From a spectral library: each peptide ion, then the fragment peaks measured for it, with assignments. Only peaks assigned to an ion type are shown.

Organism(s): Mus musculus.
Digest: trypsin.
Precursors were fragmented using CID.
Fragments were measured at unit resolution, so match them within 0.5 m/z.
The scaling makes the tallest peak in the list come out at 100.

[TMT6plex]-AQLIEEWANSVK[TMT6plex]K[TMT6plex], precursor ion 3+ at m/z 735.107
367.31 (25) [y2++]
376.33 (61) [y1]
517.39 (64) [y5++ or y9+++]
542.32 (49) [b3]
552.84 (37) [y6++]
645.87 (100) [y7++]
655.41 (63) [b4]
710.36 (91) [y8++]
775.06 (51) [y9++]
784.42 (57) [b5]
831.64 (44) [y10++]
887.91 (55) [y11++]
919.54 (34) [y4]
1033.72 (34) [y5]
1170.68 (38) [b8]
Match confidence: confident

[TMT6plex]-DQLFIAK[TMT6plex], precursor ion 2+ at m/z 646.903
345.08 (47) [b1]
376.17 (82) [y1]
447.19 (92) [y2]
473.07 (64) [b2]
558.29 (24) [a3]
560.19 (77) [y3]
561.08 (13) [y3 13C]
586.28 (100) [b3]
637.89 (96) [parent-H2O++]
707.24 (94) [y4]
733.21 (93) [b4]
803.43 (14) [y5-NH3]
820.35 (49) [y5]
846.45 (85) [b5]
917.37 (55) [b6]
Match confidence: confident

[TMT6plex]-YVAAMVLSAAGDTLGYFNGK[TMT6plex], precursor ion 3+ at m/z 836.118
376.27 (18) [y1]
433.15 (18) [y2]
547.16 (16) [y3]
548.15 (5) [y3 13C]
604.28 (13) [b10++]
677.25 (11) [y4-NH3 or y11-H2O++]
694.34 (25) [y4]
695.31 (12) [y4 13C]
740.50 (32) [b13++]
788.20 (100) [b14-H2O++]
797.12 (18) [b14++]
821.94 (4) [y14++]
825.03 (33) [b15++]
857.35 (12) [y5]
907.30 (49) [b16++]
914.29 (31) [y6]
915.25 (18) [y6 13C]
980.65 (21) [b17++]
1066.04 (10) [b19++]
Match confidence: confident